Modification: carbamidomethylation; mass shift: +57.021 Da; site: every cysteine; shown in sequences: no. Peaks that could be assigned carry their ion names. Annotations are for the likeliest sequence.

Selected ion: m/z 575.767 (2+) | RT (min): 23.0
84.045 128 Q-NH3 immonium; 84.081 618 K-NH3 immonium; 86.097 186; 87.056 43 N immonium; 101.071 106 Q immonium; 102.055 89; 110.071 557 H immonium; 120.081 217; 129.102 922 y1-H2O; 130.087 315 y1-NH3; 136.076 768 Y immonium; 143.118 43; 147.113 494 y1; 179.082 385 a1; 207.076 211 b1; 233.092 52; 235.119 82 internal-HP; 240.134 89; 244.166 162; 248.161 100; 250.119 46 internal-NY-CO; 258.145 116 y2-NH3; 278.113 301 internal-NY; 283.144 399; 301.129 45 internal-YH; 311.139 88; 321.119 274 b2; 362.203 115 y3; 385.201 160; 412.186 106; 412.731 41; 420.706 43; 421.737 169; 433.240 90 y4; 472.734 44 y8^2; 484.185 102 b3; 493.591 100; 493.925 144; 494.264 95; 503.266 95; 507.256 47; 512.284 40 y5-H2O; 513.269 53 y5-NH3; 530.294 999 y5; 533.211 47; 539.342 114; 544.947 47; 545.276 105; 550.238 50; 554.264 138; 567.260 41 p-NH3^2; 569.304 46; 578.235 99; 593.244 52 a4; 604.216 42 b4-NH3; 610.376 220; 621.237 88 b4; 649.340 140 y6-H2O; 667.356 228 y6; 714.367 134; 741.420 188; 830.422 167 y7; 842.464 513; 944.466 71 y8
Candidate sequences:
1) (+43.01)-YNYHPASQK - 99%
Chemical formula: C51H71N15O16 | Explained intensity: 65% | Source protein: Zinc finger and BTB domain-containing protein 8A (ZBTB8A, Q96BR9) | Protein positions: 183-191 | Protein's organism: Homo sapiens | Precursor neutral mass: 1149.519 Da

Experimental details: The sample originates from Homo sapiens. The sample: strain: U2OS; treatment: hydroxyurea; time: 24 h; extract: His10-SUMO-2 conjugate purification (denaturing). Proteolysis: trypsin. Method used for fragmentation: HCD.